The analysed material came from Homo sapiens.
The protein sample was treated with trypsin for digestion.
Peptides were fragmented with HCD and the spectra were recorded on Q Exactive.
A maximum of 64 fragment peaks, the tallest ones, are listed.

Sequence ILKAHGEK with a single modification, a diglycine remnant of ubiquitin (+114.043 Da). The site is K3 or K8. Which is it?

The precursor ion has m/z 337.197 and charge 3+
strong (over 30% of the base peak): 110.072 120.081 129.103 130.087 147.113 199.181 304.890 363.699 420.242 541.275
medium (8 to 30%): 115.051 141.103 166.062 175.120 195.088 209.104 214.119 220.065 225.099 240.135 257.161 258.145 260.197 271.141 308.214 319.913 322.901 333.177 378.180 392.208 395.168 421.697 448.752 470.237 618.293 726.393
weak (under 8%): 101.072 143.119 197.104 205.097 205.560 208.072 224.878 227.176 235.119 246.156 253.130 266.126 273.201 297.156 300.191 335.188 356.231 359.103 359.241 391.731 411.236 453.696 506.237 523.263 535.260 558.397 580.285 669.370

Compatible with y1+ at 147.113, y3+ at 333.177 and y5+ at 541.275: K3. Not compatible: K8. site: K3 | peptide: ILK[GG]AHGEK.

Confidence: 99%
Peak annotations:
147.11,y1+
333.18,y3+
470.24,y4+
541.28,y5+
271.14,y5++
392.21,y6++
448.75,y7++
227.18,b2+
129.10,y1-H2O+
130.09,y1-NH3+
258.15,y2-H2O+
523.26,y5-H2O+
199.18,a2+
266.13,internal AHG
395.17,internal AHGE
110.07,immonium H